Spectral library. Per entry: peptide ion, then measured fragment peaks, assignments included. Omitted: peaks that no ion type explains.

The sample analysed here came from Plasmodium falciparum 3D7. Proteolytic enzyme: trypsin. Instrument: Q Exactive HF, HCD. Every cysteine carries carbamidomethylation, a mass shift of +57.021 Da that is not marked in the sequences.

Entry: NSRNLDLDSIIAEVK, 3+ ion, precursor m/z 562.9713
129.102:33 (y1-H2O) | 130.086:22 (y1-NH3) | 147.113:30 (y1) | 229.153:13 (y2-NH3) | 246.181:43 (y2) | 314.171:30 (internal IAE) | 314.207:12 (internal SII) | 357.213:19 (y3-H2O) |
446.260:36 (y4) | 472.226:14 (b4) | 559.346:55 (y5) | 585.309:12 (b5) | 683.306:15 (b6-NH3) | 700.337:100 (b6) | 759.462:15 (y7) | 928.441:31 (b8) |
997.462:14 (b9-H2O) | 1015.480:17 (b9)
Estimated confidence: 99%

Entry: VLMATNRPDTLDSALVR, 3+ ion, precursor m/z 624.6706
175.119:35 (y1) | 185.164:68 (a2) | 187.144:15 (internal TL-CO) | 197.128:9 (internal TL-H2O) | 213.160:35 (b2) | 215.138:8 (internal TL) | 545.341:31 (y5) | 729.391:30 (y13 2+) |
755.895:9 (y14-H2O 2+) | 764.906:50 (y14 2+) | 821.421:7 (y15-H2O 2+) | 830.428:100 (y15 2+) | 874.502:18 (y8) | 886.966:16 (y16 2+) | 1086.585:17 (y10)
Estimated confidence: 99%